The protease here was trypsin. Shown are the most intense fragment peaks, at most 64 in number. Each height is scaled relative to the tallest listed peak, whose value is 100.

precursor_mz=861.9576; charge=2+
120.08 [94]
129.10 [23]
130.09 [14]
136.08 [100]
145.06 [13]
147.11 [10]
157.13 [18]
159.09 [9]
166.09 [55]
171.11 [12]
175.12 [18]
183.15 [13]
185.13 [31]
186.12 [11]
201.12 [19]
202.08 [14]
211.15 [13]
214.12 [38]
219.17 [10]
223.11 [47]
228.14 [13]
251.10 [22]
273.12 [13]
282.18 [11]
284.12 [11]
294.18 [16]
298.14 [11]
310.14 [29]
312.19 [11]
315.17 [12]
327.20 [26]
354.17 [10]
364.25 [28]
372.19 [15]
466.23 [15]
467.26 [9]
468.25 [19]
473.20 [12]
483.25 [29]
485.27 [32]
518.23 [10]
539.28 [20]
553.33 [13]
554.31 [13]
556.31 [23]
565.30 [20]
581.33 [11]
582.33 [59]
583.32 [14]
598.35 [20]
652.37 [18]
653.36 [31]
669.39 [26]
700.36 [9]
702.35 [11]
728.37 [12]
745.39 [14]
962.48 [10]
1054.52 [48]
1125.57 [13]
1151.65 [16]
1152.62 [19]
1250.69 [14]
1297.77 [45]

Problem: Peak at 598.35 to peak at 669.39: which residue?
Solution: With a residue mass of 71.04, alanine (A) matches the gap of 71.04.

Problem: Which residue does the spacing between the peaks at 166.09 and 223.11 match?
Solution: Subtraction gives 57.02, which matches the residue mass of glycine (G) (57.02).

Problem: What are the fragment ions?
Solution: y1 +F = 166.09, y2 +G = 223.11, y3 +S = 310.14, y4 +Y = 473.20, y10 = 1054.52, y11 +A = 1125.57, b2 +LA = 185.13, b6 = 598.35, b7 +A = 669.39, b12 = 1151.65, b6-NH3 = 581.33, b7-NH3 = 652.37, a2 = 157.13, TGN internal = 273.12, APL internal = 282.18, PLT-H2O internal = 294.18, PLT internal = 312.19, LSN internal = 315.17, SNVA internal = 372.19, PLTGN internal = 483.25, imm. F = 120.08, imm. Y = 136.08

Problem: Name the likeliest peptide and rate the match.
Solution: LALSNVAPLTGNVYSGF
Certainty: near certain, 99%
Also possible: none

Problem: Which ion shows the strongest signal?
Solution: m/z: 136.08 | Ion: imm. Y | Description: the immonium ion of tyrosine